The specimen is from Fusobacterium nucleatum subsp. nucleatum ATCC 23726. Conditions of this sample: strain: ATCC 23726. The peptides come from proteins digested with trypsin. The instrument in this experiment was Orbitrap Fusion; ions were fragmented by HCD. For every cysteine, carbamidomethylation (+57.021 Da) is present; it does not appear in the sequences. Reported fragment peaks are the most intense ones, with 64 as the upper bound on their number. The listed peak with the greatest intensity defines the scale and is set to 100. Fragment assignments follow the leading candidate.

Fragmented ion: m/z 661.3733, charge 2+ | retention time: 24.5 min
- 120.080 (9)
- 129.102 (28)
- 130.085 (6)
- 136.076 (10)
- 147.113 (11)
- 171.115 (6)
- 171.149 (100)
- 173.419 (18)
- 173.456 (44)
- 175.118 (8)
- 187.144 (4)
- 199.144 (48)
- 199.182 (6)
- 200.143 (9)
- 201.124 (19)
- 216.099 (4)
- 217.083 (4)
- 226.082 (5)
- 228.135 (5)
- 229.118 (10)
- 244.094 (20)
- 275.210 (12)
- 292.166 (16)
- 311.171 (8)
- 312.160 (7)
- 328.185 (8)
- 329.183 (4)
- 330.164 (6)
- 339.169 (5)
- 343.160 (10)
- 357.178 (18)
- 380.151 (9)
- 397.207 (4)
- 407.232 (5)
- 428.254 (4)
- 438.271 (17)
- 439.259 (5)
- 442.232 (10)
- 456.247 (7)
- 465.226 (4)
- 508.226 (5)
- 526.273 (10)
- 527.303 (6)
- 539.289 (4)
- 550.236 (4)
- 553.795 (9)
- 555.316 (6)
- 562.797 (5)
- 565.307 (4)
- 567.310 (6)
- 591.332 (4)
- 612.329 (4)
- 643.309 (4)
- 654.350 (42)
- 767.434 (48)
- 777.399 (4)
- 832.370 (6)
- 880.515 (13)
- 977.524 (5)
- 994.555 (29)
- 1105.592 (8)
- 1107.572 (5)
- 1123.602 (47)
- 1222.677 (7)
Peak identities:
129.102  y1-H2O
130.085  y1-NH3
136.076  immonium Y
147.113  y1
171.149  a2
199.144  b2
201.124  internal IS
216.099  internal EN-CO
217.083  internal SE
226.082  internal EN-H2O
228.135  internal NI
229.118  internal VE
244.094  internal EN
275.210  y2
292.166  internal YK
328.185  b3
330.164  internal ISE
339.169  internal ENI-H2O
343.160  internal VEN
357.178  internal ENI
428.254  internal NIIS
438.271  y3
442.232  b4
456.247  internal VENI
553.795  y9-NH3 2+
555.316  b5
567.310  y4
654.350  y5
767.434  y6
880.515  y7
977.524  y8-NH3
994.555  y8
1105.592  y9-H2O
1123.602  y9
1222.677  y10
Proposed sequence: VVENIISEYKK
Match probability: 99%
PTMs: none; Elemental formula: C60H100N14O19; Error: +2.4 ppm; Bond coverage: 10 of 10; Protein: cysteine-S-conjugate beta-lyase (hly, D5RAN2)